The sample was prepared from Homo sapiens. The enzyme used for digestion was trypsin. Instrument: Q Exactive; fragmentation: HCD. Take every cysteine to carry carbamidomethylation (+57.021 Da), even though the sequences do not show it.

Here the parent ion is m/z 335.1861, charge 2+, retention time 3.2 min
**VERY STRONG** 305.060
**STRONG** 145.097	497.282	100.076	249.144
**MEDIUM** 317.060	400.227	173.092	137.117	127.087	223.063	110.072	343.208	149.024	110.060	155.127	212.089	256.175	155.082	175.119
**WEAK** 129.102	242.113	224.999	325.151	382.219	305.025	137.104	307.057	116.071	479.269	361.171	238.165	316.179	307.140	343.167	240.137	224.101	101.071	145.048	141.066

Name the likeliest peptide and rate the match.
ATPGSTK[Label:13C(6)15N(2)]
Chance of being right: 0.99

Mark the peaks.
137.117 = y1-H2O, 145.097 = a2, 155.082 = b2-H2O, 155.127 = y1, 173.092 = b2, 224.101 = int. PGS-H2O, 238.165 = y2-H2O, 240.137 = y5-H2O^2, 242.113 = int. PGS, 249.144 = y5^2, 256.175 = y2, 343.208 = y3, 382.219 = y4-H2O, 400.227 = y4, 479.269 = y5-H2O, 497.282 = y5

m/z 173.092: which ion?
For m/z 173.092, the assignment is b2: the first 2 residues (AT), charge 1+.

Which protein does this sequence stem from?
DNA-directed RNA polymerase I subunit RPA34 (POLR1G, O15446), residues 455 to 461.

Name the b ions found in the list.
b2.